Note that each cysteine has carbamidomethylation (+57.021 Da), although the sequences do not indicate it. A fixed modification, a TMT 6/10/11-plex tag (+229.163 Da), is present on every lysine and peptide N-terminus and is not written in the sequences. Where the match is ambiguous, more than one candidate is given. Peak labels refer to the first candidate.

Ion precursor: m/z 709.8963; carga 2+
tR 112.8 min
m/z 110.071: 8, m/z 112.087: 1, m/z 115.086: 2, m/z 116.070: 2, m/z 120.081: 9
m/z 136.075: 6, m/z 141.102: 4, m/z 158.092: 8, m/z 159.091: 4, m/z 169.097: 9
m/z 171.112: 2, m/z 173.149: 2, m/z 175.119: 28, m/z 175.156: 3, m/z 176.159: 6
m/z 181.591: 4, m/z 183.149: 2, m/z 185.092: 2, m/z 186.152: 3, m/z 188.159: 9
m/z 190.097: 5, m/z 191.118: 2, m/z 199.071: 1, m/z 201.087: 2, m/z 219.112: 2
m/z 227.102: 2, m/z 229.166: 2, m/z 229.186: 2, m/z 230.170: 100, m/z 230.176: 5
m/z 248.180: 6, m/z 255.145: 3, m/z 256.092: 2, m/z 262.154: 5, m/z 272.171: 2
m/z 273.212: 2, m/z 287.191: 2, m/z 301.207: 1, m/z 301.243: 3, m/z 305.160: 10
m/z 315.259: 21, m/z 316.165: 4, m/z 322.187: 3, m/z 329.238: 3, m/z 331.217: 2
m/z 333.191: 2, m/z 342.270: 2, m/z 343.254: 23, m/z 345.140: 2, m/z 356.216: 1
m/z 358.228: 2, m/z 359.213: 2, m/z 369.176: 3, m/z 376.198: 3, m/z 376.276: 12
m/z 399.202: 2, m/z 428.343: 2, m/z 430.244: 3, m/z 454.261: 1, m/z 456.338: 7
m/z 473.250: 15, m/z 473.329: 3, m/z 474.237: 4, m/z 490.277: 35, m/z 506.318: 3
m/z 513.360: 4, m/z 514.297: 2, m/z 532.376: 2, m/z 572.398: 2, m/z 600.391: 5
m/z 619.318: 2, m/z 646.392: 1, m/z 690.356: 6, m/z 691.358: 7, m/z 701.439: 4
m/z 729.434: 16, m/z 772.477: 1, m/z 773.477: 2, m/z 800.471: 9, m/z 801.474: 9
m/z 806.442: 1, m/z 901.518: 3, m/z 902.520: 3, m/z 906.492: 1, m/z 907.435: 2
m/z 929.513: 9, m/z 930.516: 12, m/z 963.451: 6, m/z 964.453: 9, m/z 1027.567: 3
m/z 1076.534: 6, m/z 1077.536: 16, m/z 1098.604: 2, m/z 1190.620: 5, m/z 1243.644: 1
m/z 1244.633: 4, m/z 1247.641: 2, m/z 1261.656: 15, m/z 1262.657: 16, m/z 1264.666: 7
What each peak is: 175.119 -> y1, 322.187 -> y2, 490.277 -> y4, 619.318 -> y5, 690.356 -> y6, 963.451 -> y9, 1076.534 -> y10, 343.254 -> b1, 456.338 -> b2, 513.360 -> b3, 600.391 -> b4, 729.434 -> b5, 800.471 -> b6, 929.513 -> b7, 158.092 -> y1-NH3, 305.160 -> y2-NH3, 376.198 -> y3-NH3, 473.250 -> y4-NH3, 315.259 -> a1, 428.343 -> a2, 572.398 -> a4, 701.439 -> a5, 772.477 -> a6, 901.518 -> a7, 316.165 -> int(PAF), 345.140 -> int(GSEA), 369.176 -> int(AEPA), 112.087 -> imm R-NH3, 120.081 -> imm F, 230.170 -> whole tag
Sequence: ILGSEAEPAFR (confidence 99%)
Modifications: only the fixed ones; Monoisotopic mass: 1417.7768 Da; Share of listed intensity explained: 55%; Cleavages seen: 9 of 10; Protein's organism: Sus scrofa; Observed mass: 1417.778 Da; Residues the ladder does not order: P8-A9

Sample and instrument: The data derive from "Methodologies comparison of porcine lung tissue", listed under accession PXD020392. organism=Sus scrofa domesticus. The sample: material: lung tissue; tmt mix: control and hydrogen sulfide inhalation lung samples; fraction: fraction 4. Proteins were cut into peptides with trypsin. MS instrument: Orbitrap Fusion Lumos | fragmentation: HCD.